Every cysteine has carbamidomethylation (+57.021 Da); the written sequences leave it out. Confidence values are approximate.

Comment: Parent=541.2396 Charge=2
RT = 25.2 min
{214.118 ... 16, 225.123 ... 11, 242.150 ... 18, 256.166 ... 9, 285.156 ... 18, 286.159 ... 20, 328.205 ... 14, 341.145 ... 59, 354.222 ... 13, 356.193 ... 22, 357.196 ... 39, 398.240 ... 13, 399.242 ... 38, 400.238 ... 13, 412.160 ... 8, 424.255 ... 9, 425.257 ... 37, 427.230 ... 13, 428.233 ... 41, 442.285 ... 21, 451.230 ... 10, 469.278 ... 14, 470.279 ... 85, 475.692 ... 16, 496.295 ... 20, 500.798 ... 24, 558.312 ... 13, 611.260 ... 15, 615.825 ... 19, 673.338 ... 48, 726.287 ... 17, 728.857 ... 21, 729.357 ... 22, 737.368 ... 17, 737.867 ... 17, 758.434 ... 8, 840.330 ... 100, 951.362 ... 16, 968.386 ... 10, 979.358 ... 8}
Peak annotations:
y3+	451.230
y4+	611.260
y5+	726.287
y6+	840.330
y7+	968.386
b2+	242.150
b3+	356.193
y7-NH3+	951.362
y7-H2O++	475.692
b2-NH3+	225.123
Ranking:
1. LQNDCFER (99%)
Mods: only the fixed ones | Molecular formula: C44H68N14O16S | Monoisotopic mass: 1080.4658 Da | Explained intensity: 25% | Cleavages seen: 5 of 7 | Protein match: biotin synthase (CTHT_0019570, G0S341) | Organism: Chaetomium thermophilum | Observed mass: 1080.465 Da | Order not shown by the fragments: F6-R8

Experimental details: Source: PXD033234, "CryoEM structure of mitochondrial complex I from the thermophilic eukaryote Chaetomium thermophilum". The sample material stems from Thermochaetoides thermophila. Recorded for this sample: material: purified mitochondrial complex I. Peptides were generated by digestion with trypsin. Instrument: Orbitrap Fusion Lumos (fragmentation by HCD).